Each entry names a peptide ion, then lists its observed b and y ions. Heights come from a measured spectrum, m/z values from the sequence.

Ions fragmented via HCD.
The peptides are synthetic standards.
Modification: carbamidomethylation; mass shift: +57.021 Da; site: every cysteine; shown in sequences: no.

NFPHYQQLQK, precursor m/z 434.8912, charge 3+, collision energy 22
<pre>
807.436:0.07 [y_6],
644.373:0.02 [y_5],
594.812:0.08 [y_9^2],
521.277:1.00 [y_8^2],
516.314:0.07 [y_4],
472.751:0.15 [y_7^2],
388.255:0.06 [y_3],
275.171:0.03 [y_2],
262.119:0.08 [b_2],
147.113:0.06 [y_1]
</pre>

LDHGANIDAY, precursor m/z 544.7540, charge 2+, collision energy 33
<pre>
907.427:0.22 [b_9],
836.390:0.49 [b_8],
721.363:0.25 [b_7],
608.279:0.76 [b_6],
494.236:0.17 [b_5],
488.212:0.03 [y_9^2],
454.217:0.02 [b_9^2],
423.199:0.09 [b_4],
418.698:0.10 [b_8^2],
366.177:0.14 [b_3],
361.185:0.02 [b_7^2],
304.643:0.03 [b_6^2],
253.118:0.26 [y_2],
229.118:0.06 [b_2],
182.081:1.00 [y_1]
</pre>

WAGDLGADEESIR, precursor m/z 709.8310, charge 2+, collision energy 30
<pre>
1232.575:0.32 [y_12],
1161.538:0.74 [y_11],
1104.517:0.12 [y_10],
989.490:0.41 [y_9],
876.406:1.00 [y_8],
819.384:0.19 [y_7],
748.347:0.18 [y_6],
633.320:0.18 [y_5],
600.278:0.01 [b_6],
543.256:0.05 [b_5],
504.278:0.08 [y_4],
495.249:0.02 [y_9^2],
430.172:0.13 [b_4],
375.235:0.08 [y_3],
315.145:0.06 [b_3],
288.203:0.02 [y_2],
258.124:0.22 [b_2],
175.119:0.07 [y_1]
</pre>

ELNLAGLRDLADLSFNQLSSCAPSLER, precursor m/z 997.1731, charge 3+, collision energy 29
<pre>
1742.907:0.04 [b_16],
1628.864:0.08 [b_15],
1481.796:0.14 [b_14],
1394.764:0.22 [b_13],
1374.193:0.04 [y_25^2],
1361.648:0.10 [y_12],
1281.680:0.26 [b_12],
1260.629:0.06 [y_23^2],
1247.605:0.12 [y_11],
1225.111:0.06 [y_22^2],
1196.600:0.06 [y_21^2],
1166.653:0.18 [b_11],
1159.576:0.04 [b_21^2],
1140.058:0.04 [y_20^2],
1119.546:0.40 [y_10],
1095.616:0.10 [b_10],
1079.561:0.04 [b_20^2],
1006.462:1.00 [y_9],
992.529:0.10 [b_18^2],
982.532:0.08 [b_9],
935.987:0.20 [b_17^2],
919.430:0.48 [y_8],
871.957:0.04 [b_16^2],
832.398:0.46 [y_7],
741.402:0.12 [b_14^2],
697.886:0.04 [b_13^2],
672.367:0.28 [y_6],
641.344:0.12 [b_12^2],
601.330:0.74 [y_5],
541.298:0.06 [b_5],
504.278:0.04 [y_4],
470.261:0.08 [b_4],
417.246:0.04 [y_3],
357.177:0.18 [b_3],
304.162:0.10 [y_2],
301.169:0.04 [y_5^2],
243.134:0.06 [b_2],
175.119:0.18 [y_1]
</pre>

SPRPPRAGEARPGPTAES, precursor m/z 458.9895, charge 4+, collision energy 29
<pre>
582.640:0.08 [y_17^3],
576.636:1.00 [b_17^3],
533.622:0.69 [b_16^3],
510.273:0.17 [b_10^2],
509.943:0.21 [b_15^3],
474.754:0.02 [b_9^2],
443.909:0.05 [b_13^3],
346.204:0.01 [b_6^2],
106.050:0.17 [y_1]
</pre>

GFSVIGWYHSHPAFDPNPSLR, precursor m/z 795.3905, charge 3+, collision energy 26
<pre>
1250.628:0.06 [y_11],
1113.569:0.24 [y_10],
1090.537:0.24 [y_19^2],
1047.505:0.15 [b_9],
1016.516:0.05 [y_9],
997.487:0.63 [y_17^2],
945.479:0.11 [y_8],
940.945:1.00 [y_16^2],
912.434:0.18 [y_15^2],
851.394:0.17 [b_15^2],
819.395:0.13 [y_14^2],
798.410:0.09 [y_7],
737.863:0.15 [y_13^2],
720.346:0.05 [b_13^2],
683.383:0.66 [y_6],
669.333:0.07 [y_12^2],
636.301:0.08 [b_11^2],
625.817:0.05 [y_11^2],
557.288:0.15 [y_10^2],
504.282:0.08 [b_5],
391.198:0.23 [b_4],
292.129:0.23 [b_3],
205.097:0.15 [b_2],
175.119:0.10 [y_1]
</pre>

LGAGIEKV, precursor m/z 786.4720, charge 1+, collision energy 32
<pre>
673.388:0.23 [y_7],
669.393:0.25 [b_7],
616.366:0.20 [y_6],
545.329:0.21 [y_5],
541.298:0.30 [b_6],
412.255:0.24 [b_5],
375.224:0.47 [y_3],
299.171:1.00 [b_4],
246.181:0.56 [y_2],
242.150:0.20 [b_3],
171.113:0.29 [b_2]
</pre>

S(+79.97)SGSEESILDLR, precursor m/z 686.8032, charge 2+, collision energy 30
<pre>
1118.569:0.15 [y_10],
1061.547:1.00 [y_9],
974.515:0.38 [y_8],
845.473:0.69 [y_7],
716.430:0.76 [y_6],
516.314:0.46 [y_4],
403.230:0.31 [y_3],
288.203:0.89 [y_2],
255.038:0.13 [b_2],
175.119:0.30 [y_1]
</pre>

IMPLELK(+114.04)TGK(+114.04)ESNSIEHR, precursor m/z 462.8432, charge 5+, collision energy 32
<pre>
971.454:0.14 [y_8],
928.466:0.05 [y_14^2],
863.945:0.03 [y_13^2],
842.411:0.18 [y_7],
807.403:0.09 [y_12^2],
755.379:0.13 [y_6],
686.334:0.17 [y_11^2],
641.337:0.36 [y_5],
635.810:0.09 [y_10^2],
619.313:0.04 [y_14^3],
607.300:0.08 [y_9^2],
584.311:0.08 [b_5],
576.299:0.04 [y_13^3],
557.291:0.02 [b_13^3],
554.305:0.30 [y_4],
486.231:0.05 [y_8^2],
455.269:0.02 [b_4],
441.220:1.00 [y_3],
421.709:0.06 [y_7^2],
405.202:0.03 [y_9^3],
378.193:0.04 [y_6^2],
342.185:0.08 [b_3],
321.172:0.08 [y_5^2],
312.178:0.57 [y_2],
277.656:0.02 [y_4^2],
245.132:0.21 [b_2],
175.119:0.26 [y_1],
156.593:0.04 [y_2^2]
</pre>

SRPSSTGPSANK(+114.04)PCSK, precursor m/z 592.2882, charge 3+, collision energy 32
<pre>
1159.552:0.01 [y_10],
1102.531:0.03 [y_9],
1042.491:0.08 [b_11],
1005.478:0.17 [y_8],
928.448:0.09 [b_10],
918.446:0.14 [y_7],
857.411:0.12 [b_9],
847.409:0.24 [y_6],
771.360:0.01 [b_14^2],
766.362:0.02 [y_14^2],
733.366:0.17 [y_5],
674.320:0.17 [y_12^2],
673.326:0.73 [b_7],
642.818:0.17 [b_12^2],
616.305:0.17 [b_6],
580.280:0.07 [y_10^2],
551.769:0.22 [y_9^2],
521.749:0.01 [b_11^2],
515.257:0.08 [b_5],
491.228:1.00 [y_4],
464.728:0.02 [b_10^2],
459.727:0.03 [y_7^2],
429.209:0.05 [b_9^2],
428.225:0.07 [b_4],
424.208:0.05 [y_6^2],
394.175:0.08 [y_3],
385.693:0.04 [b_8^2],
367.187:0.06 [y_5^2],
337.167:0.04 [b_7^2],
244.140:0.08 [b_2],
234.145:0.07 [y_2],
147.113:0.03 [y_1]
</pre>

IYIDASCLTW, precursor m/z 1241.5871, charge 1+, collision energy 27
<pre>
1037.497:0.38 [b_9],
965.440:0.08 [y_8],
936.450:0.39 [b_8],
823.365:1.00 [b_7],
737.329:0.07 [y_6],
666.292:0.12 [y_5],
663.335:0.29 [b_6],
579.260:0.24 [y_4],
576.303:0.38 [b_5],
505.266:0.27 [b_4],
419.229:0.07 [y_3],
390.239:0.10 [b_3],
306.145:0.30 [y_2],
277.155:0.43 [b_2],
205.097:0.04 [y_1]
</pre>

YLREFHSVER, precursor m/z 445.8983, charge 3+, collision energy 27
<pre>
846.426:0.02 [b_6],
709.367:0.26 [b_5],
627.321:0.06 [y_5],
586.812:0.19 [y_9^2],
581.288:0.05 [b_9^2],
562.298:0.20 [b_4],
530.270:0.09 [y_8^2],
516.767:0.02 [b_8^2],
490.262:1.00 [y_4],
467.233:0.13 [b_7^2],
452.220:0.01 [y_7^2],
433.256:0.03 [b_3],
423.716:0.34 [b_6^2],
403.230:0.20 [y_3],
387.698:0.16 [y_6^2],
314.164:0.18 [y_5^2],
304.162:0.07 [y_2],
277.155:0.01 [b_2],
175.119:0.12 [y_1]
</pre>